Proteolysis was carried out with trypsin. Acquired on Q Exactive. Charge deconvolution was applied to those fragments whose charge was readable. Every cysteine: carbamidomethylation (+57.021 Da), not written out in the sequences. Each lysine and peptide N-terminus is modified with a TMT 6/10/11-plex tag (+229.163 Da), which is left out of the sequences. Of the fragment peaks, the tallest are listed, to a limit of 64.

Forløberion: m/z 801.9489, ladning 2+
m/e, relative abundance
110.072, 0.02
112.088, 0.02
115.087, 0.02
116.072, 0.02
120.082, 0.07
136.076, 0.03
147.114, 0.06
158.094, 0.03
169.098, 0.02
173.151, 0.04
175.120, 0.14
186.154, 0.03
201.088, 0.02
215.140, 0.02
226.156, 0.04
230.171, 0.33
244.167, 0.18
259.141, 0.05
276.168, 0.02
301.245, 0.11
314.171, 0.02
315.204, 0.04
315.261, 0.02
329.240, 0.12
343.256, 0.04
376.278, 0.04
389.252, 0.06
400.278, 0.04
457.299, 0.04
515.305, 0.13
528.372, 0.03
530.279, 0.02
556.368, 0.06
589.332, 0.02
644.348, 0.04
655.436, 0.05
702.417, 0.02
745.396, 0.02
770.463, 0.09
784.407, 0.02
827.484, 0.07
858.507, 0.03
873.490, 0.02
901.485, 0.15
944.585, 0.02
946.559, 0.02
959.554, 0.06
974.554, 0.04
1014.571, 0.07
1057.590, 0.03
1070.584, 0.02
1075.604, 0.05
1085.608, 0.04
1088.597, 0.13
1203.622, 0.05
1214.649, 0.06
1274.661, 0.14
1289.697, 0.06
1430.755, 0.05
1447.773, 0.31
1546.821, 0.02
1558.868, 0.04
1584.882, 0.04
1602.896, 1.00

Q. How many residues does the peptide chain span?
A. The peptide is 13 residues long.

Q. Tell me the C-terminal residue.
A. It is arginine (R).

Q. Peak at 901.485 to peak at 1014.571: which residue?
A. Observed difference: 113.086. Matching residue: leucine or isoleucine (L/I). Residue mass: 113.084.

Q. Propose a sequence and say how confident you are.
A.
  VADETGVLAEITR	0.99

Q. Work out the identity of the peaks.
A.
y(1): 175.120
y(2): 276.168
y(3): 389.252
y(5): 589.332
y(6): 702.417
y(8): 858.507
y(9): 959.554
y(10): 1088.597
y(11): 1203.622
y(12): 1274.661
b(1): 329.240
b(2): 400.278
b(3): 515.305
b(4): 644.348
b(5): 745.396
b(7): 901.485
b(8): 1014.571
b(9): 1085.608
b(10): 1214.649
y(1)-NH3: 158.094
y(2)-NH3: 259.141
y(10)-H2O: 1070.584
b(6)-H2O: 784.407
a(1): 301.245
a(7): 873.490
parent: 1602.896
int(LAE): 314.171
immonium R-NH3: 112.088
intact tag: 230.171